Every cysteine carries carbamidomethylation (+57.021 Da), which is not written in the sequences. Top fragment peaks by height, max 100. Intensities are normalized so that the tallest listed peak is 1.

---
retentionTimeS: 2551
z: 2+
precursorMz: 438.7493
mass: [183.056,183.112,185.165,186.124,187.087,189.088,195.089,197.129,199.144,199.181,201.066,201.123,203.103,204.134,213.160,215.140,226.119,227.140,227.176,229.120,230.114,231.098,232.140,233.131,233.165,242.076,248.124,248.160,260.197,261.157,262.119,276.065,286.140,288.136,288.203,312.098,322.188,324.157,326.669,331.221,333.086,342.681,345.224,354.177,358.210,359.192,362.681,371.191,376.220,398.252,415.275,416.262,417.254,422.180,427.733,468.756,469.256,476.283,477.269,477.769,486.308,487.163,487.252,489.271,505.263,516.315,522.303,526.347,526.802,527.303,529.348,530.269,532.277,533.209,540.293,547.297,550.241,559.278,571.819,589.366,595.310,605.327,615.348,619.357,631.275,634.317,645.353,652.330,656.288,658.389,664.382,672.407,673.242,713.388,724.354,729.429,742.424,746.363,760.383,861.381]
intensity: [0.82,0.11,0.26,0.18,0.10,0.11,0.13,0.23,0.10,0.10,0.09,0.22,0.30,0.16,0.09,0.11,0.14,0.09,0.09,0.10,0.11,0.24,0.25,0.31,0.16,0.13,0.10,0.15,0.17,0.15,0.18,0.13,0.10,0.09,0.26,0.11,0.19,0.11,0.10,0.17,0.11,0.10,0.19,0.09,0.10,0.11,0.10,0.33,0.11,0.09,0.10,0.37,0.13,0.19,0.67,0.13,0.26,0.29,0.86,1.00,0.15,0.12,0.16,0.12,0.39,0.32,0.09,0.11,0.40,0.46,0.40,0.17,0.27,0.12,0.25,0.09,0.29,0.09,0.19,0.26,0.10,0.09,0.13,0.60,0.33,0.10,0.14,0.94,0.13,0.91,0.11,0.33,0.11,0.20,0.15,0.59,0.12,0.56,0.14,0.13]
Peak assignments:
288.20: y2
516.32: y4
672.41: y6
729.43: y7
262.12: b3
187.09: b2-H2O
Rank 1: FGGVVELR
Estimated probability: 0.75
Could also be: anything else 0.25
Measured neutral mass: 875.484 Da

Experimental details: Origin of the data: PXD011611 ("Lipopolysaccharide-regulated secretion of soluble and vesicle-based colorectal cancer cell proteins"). The sample derives from Homo sapiens. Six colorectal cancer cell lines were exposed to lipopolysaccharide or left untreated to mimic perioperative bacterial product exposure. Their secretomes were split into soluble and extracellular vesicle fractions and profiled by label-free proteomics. Experimental condition: health: colorectal cancer. Digestion: trypsin. Data were collected with HCD fragmentation on Q Exactive.